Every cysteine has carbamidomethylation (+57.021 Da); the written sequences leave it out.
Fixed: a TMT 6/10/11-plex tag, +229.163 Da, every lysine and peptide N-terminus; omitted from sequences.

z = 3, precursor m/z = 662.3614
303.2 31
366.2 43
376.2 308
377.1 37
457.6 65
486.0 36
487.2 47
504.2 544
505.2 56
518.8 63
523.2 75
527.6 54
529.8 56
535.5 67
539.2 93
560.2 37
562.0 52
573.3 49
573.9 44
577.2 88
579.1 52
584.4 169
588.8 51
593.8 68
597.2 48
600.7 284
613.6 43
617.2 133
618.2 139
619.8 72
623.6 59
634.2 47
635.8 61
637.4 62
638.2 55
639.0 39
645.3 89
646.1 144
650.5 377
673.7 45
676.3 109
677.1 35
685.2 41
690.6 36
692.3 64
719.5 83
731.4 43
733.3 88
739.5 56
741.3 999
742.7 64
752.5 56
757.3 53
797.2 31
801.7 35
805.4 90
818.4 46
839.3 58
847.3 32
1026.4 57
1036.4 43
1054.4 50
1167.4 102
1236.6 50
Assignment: IES[Phospho]LSSQLSNLQK, fair, 80%; else IESLS[Phospho]SQLSNLQK, speculative, 15%
Organism: Homo sapiens
Neutral mass: 1984.062 Da
Peak labels, assuming the first: {"y1 +K": 376.2, "y2 +Q": 504.2, "y4 +NL": 731.4, "y5 +S": 818.4, "y8^2 +SQL": 573.9, "y10^2 +LS": 673.7, "y11^2 +S[Phospho]": 757.3, "b4": 752.5, "b5 +S": 839.3, "b7 +SQ": 1054.4, "b7^2": 527.6, "b8 +L": 1167.4, "b8^2": 584.4, "b12^2": 805.4, "y2-NH3": 487.2, "b10-H3PO4^2": 635.8, "b11-H3PO4^2": 692.3, "y3 or y9^2": 617.2, "b10-H2O^2 or b10-NH3^2": 676.3, "b11^2 or b5-H3PO4": 741.3, "y1 13C": 377.1, "y2 13C": 505.2}

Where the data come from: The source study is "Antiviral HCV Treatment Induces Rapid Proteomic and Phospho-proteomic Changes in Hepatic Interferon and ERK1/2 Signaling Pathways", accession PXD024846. Sample origin: Homo sapiens. Experimental condition: material: liver biopsy; clinical group: chronic hepatitis C virus infection; treatment: before and after direct-acting antiviral therapy mixed in TMT plex. The mass spectrometer used for acquisition was Orbitrap Fusion. Fragment m/z values are accurate only to about 0.5.